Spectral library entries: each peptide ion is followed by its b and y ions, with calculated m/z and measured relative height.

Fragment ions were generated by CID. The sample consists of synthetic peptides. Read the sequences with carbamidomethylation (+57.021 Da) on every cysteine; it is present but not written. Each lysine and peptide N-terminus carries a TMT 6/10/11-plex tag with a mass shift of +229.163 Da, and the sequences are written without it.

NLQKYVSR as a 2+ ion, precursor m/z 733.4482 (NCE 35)
262.151	10	y2
262.645	1	y4++
344.213	33	b1
361.219	8	y3
441.274	5	y5++
457.297	25	b2
471.810	11	b4++
505.303	10	y6++
524.283	31	y4
553.342	56	b5++
561.845	27	y7++
585.356	25	b3
602.876	79	b6++
646.392	100	b7++
881.541	25	y5
942.614	23	b4
1009.599	30	y6
1105.677	19	b5
1122.683	37	y7
1204.745	16	b6
1291.777	57	b7

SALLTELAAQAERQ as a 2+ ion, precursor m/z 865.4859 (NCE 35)
303.178	10	y2
317.202	13	b1
387.199	2	y7++
388.239	35	b2
432.220	3	y3
501.323	66	b3
503.257	8	y4
614.407	58	b4
615.328	9	y11++
631.316	10	y5
671.870	8	y12++
702.353	33	y6
715.455	26	b5
773.390	41	y7
792.451	100	b13++
844.498	73	b6
886.474	48	y8
957.582	47	b7
1015.517	28	y9
1028.619	49	b8
1099.656	27	b9
1116.564	85	y10
1227.715	14	b10
1229.648	56	y11
1298.752	10	b11
1342.733	22	y12
1413.770	17	y13
1427.794	12	b12

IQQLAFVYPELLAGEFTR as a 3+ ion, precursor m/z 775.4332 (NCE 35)
276.167	7	y2
343.254	3	b1
423.235	9	y3
471.313	3	b2
518.277	1	y9++
552.278	23	y4
566.803	52	y10++
599.371	9	b3
609.299	100	y5
648.335	26	y11++
680.336	45	y6
697.869	9	y12++
712.456	7	b4
783.493	16	b5
793.420	13	y7
863.464	3	y15++
906.504	9	y8
927.493	1	y16++
930.561	26	b6
1029.629	43	b7
1035.547	4	y9
1132.600	41	y10
1192.693	59	b8
1295.663	10	y11
1394.731	4	y12
1418.788	1	b10

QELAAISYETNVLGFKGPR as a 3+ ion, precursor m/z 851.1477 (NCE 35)
272.172	3	y2
329.193	15	y3
343.729	10	y4++
358.229	20	b1
417.263	3	y5++
445.774	17	y6++
487.271	42	b2
502.316	11	y7++
551.850	9	y8++
600.355	40	b3
608.872	10	y9++
659.396	74	y10++
671.393	63	b4
686.451	28	y4
723.917	25	y11++
742.430	100	b5
805.449	33	y12++
833.519	36	y5
855.514	40	b6
890.541	67	y6
905.507	25	y14++
941.025	34	y15++
942.546	39	b7
976.544	56	y16++
1003.625	61	y7
1033.086	55	y17++
1097.607	64	y18++
1102.693	15	y8
1105.609	6	b8
1112.125	26	b16++
1140.636	7	b17++
1189.162	40	b18++
1216.736	16	y9
1234.652	25	b9
1317.784	17	y10
1335.699	4	b10
1446.827	10	y11
1449.742	7	b11
1548.811	6	b12
1609.890	4	y12
1661.895	2	b13
1696.922	15	y13
1718.916	1	b14
1810.006	2	y14
1881.043	2	y15

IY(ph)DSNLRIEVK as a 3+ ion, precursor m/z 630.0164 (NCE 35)
343.254	2	b1
376.276	9	y1
437.290	8	y5++
475.344	11	y2
493.832	11	y6++
550.853	2	y7++
586.284	28	b2
594.369	89	y8++
604.387	100	y3
701.311	37	b3
707.352	12	b9++
717.471	14	y4
756.887	4	b10++
773.397	5	y10++
788.343	2	b4
902.386	7	b5
1015.470	2	b6

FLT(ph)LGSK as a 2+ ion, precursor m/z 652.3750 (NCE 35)
376.276	18	y1
377.239	22	b1
463.308	12	y2
464.259	4	y6++
490.323	26	b2
520.329	50	y3
633.413	100	y4
671.337	3	b3
784.421	3	b4
814.427	4	y5
841.442	6	b5
927.511	3	y6
928.474	4	b6

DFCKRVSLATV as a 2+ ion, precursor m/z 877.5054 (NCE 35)
345.197	7	b1
492.266	1	b2
551.861	2	y8++
583.331	7	b5++
631.876	3	y9++
632.865	4	b6++
652.296	1	b3
676.381	8	b7++
705.410	100	y10++
732.924	12	b8++
745.457	5	y7
768.442	34	b9++
818.966	33	b10++
1009.554	2	b4
1102.715	2	y8
1262.745	2	y9
1409.814	7	y10

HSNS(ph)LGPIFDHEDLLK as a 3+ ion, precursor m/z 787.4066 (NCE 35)
359.239	5	y4++
367.229	11	b1
368.155	3	b4++
376.276	80	y1
424.697	1	b5++
453.208	8	b6++
454.261	9	b2
489.360	62	y2
492.290	79	y6++
501.734	4	b7++
549.803	23	y7++
558.276	11	b8++
568.304	14	b3
602.444	69	y3
623.337	39	y8++
631.810	16	b9++
679.880	3	y9++
689.324	15	b10++
717.471	96	y4
728.406	53	y10++
735.302	14	b4
756.917	100	y11++
757.853	42	b11++
813.459	77	y12++
822.374	42	b12++
846.513	60	y5
848.386	16	b5
879.888	58	b13++
896.958	8	y13++
905.408	29	b6
936.430	36	b14++
953.979	4	y14++
983.572	25	y6
992.972	36	b15++
997.495	12	y15++
1002.461	3	b7
1098.599	23	y7
1115.545	16	b8
1245.668	15	y8
1262.613	9	b9
1358.752	1	y9
1377.640	16	b10
1455.804	2	y10
1512.826	1	y11